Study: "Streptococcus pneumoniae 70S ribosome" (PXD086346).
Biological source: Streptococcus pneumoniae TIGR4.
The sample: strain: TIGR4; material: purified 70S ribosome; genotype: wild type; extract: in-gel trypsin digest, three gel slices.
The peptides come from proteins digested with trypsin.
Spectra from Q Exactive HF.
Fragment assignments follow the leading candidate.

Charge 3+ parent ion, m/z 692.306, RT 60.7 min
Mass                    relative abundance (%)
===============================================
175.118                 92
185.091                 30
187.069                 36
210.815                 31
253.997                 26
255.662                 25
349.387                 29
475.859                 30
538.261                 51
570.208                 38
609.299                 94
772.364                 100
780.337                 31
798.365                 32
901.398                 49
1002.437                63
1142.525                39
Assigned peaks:
  175.118 y1
  538.261 y4
  609.299 y5
  772.364 y6
  901.398 y7
  1002.437 y8
  798.365 b8
  570.208 b6-H2O
  780.337 b8-H2O
  185.091 int(SP)
  187.069 int(GE)
Sequence: QAGEDSPLAGM(+15.99)TEYAFTDR (prob. 90%)
Mods: oxidation on M11 | Formula: C87H131N23O34S | Calculated monoisotopic mass: 2073.8949 Da | Explained intensity: 77% | From protein: Sugar ABC transporter, sugar-binding protein (rafE, A0A0H2URJ7) | Protein positions: 354-372 | Protein's organism: Streptococcus pneumoniae | Observed mass: 2073.896 Da | Residues the ladder does not order: Q1-L8, A9-M11, F16-D18